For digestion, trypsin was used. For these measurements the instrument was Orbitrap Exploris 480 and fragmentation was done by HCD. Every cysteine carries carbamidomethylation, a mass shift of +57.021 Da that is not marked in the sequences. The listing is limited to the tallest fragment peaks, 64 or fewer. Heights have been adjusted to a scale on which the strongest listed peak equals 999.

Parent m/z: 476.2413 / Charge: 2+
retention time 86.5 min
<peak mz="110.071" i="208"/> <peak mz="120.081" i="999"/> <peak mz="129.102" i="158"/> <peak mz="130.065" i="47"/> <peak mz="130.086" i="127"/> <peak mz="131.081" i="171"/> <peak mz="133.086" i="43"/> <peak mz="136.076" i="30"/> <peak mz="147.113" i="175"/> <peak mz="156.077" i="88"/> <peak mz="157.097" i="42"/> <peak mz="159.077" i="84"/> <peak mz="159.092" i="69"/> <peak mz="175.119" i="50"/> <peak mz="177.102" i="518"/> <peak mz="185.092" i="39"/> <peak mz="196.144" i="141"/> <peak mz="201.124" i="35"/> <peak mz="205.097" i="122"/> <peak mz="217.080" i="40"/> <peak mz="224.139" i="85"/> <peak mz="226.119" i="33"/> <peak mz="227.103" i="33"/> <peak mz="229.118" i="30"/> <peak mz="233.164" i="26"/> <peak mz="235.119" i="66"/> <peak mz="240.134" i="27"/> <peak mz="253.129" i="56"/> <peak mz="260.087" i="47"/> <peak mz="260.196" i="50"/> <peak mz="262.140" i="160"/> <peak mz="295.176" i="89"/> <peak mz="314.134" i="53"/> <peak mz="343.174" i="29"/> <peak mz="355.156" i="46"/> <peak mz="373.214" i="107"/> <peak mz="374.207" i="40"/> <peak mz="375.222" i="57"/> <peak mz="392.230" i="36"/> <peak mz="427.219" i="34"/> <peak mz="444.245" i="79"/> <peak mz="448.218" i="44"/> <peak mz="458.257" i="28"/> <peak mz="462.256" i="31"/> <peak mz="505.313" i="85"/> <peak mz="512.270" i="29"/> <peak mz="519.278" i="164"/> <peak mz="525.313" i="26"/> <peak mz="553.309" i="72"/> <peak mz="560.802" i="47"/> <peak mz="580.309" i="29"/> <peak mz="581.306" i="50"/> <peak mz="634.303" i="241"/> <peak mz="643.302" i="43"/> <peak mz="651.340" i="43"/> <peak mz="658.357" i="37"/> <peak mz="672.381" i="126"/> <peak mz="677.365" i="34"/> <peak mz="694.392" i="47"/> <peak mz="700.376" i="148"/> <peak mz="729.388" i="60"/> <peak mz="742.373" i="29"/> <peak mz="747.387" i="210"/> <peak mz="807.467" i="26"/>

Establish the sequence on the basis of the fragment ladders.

The precursor ion (m/z 476.2413, charge 2+) has a neutral mass of 950.468 Da.

For the y series, read from the C-terminus and start from water plus a proton (19.018):
y1 147.113: +128.095 = K
y2 262.140: +115.027 = D
y3 375.222: +113.082 = L/I
y4 462.256: +87.034 = S
y5 519.278: +57.022 = G
y6 634.303: +115.025 = D
y7 747.387: +113.084 = L/I
Delta mass, final y ion to intact peptide (MH+): 204.09 = a gap that fits F + G (order open)

Putting the steps together: {204.09}LDGSLDK. This is not a full sequence. Any L could be I.

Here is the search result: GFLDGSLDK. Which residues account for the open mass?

- GF: calculated 204.090, observed 204.09
Whole peptide: calculated 950.471 Da, measured 950.468.

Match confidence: 99%
Annotation: 120.081 imm F, 129.102 y1-H2O, 130.086 y1-NH3, 147.113 y1, 177.102 a2, 201.124 internal SL, 205.097 b2, 229.118 internal LD, 260.087 internal DGS, 262.140 y2, 375.222 y3, 444.245 y4-H2O, 462.256 y4, 519.278 y5, 634.303 y6, 747.387 y7